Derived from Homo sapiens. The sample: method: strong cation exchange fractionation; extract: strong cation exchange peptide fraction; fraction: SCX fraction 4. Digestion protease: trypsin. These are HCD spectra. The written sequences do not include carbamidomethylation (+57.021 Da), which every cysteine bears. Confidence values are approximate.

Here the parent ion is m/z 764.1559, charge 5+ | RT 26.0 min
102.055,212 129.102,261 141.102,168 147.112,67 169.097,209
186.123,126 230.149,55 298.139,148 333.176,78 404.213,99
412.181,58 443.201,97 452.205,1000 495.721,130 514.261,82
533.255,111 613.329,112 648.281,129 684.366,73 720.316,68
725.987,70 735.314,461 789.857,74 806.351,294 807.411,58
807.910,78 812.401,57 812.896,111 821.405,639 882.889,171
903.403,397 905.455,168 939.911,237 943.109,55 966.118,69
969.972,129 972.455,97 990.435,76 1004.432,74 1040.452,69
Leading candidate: GKQAEVANQETKEDLPAENGETKTEESPASDEAGEK 99%
Mods: none; Calculated mass: 3815.7457 Da; Error: -0.7 ppm; Bonds covered: 18 of 35; Protein match: Non-histone chromosomal protein HMG-14 (HMGN1, P05114); Location: 60-95; Taxon: Homo sapiens; Precursor neutral mass: 3815.743 Da; Residues whose order the peaks leave open: G1-K2, Q3-E5, N8-L15, P16-A17, G20-E21, T22-E26, G34-E35
Fragment annotation:
452.205 y9²⁺
821.405 b15²⁺
735.314 y7
903.403 y9
806.351 y8
129.102 y1-H2O
939.911 y18²⁺
102.055 immonium E
169.097 b2-NH3
882.889 y17²⁺
905.455 b17²⁺
298.139 PAE internal
495.721 y10²⁺
648.281 y6
969.972 b18²⁺
186.123 b2
613.329 b6
812.896 b15-NH3²⁺
533.255 y5
404.213 y4
443.201 y9-H2O²⁺
514.261 b5
333.176 y3
990.435 y10
1004.432 y19²⁺
789.857 y15²⁺
684.366 b7
725.987 y21³⁺
147.112 y1
412.181 PAEN internal
812.401 b15-H2O²⁺
230.149 TK internal
943.109 b26³⁺